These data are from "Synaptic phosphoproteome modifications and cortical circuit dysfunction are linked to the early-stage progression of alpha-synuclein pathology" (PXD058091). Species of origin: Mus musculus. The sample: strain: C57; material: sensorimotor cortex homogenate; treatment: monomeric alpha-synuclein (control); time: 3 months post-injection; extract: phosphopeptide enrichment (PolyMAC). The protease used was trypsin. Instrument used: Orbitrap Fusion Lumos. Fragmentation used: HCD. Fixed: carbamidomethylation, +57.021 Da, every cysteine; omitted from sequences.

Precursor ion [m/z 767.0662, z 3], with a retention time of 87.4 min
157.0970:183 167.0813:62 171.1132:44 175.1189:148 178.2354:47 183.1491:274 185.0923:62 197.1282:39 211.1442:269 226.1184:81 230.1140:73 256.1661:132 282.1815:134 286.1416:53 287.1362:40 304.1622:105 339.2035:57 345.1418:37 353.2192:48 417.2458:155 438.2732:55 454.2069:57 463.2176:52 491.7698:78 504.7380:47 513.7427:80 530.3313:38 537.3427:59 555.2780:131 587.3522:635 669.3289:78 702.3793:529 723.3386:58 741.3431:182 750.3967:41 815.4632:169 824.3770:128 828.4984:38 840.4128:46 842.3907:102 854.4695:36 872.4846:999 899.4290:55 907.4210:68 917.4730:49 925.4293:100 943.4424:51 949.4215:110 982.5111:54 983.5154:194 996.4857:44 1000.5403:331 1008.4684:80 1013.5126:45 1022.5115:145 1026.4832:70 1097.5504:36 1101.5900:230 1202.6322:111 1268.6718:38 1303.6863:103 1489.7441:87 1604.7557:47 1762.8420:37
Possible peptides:
  GVVPLAGTDGETTTQGLDGLLER 99%
Modifications: none
Calculated mass: 2298.1703 Da
Precursor mass error: +2.8 ppm
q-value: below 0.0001
Taxon: Mus musculus
Precursor neutral mass: 2298.177 Da
Order not shown by the fragments: G1-V2, L5-A6, G7-D9, G10-E11
Assignments: y1+ +R (175.1189), y2+ +E (304.1622), y3+ +L (417.2458), y4+ +L (530.3313), y5+ +G (587.3522), y6+ +D (702.3793), y7+ +L (815.4632), y8+ +G (872.4846), y9+ +Q (1000.5403), y10+ +T (1101.5900), y11+ +T (1202.6322), y12+ +T (1303.6863), y14+ +GE (1489.7441), y17+ +GTD (1762.8420), y20++ +PLA (1022.5115), b2+ +GV (157.0970), b3+ +V (256.1661), b4+ +P (353.2192), b6+ +LA (537.3427), b12+ (1097.5504), y2-NH3+ (287.1362), y8-H2O+ (854.4695), y9-NH3+ (983.5154), y9-H2O++ (491.7698), y20-H2O++ (1013.5126), GL internal (171.1132), PL-CO internal (183.1491), VP internal (197.1282), PL internal (211.1442), TQ internal (230.1140), PLA internal (282.1815), GLD internal (286.1416), PLAG internal (339.2035), AGTD internal (345.1418), PLAGTD internal (555.2780)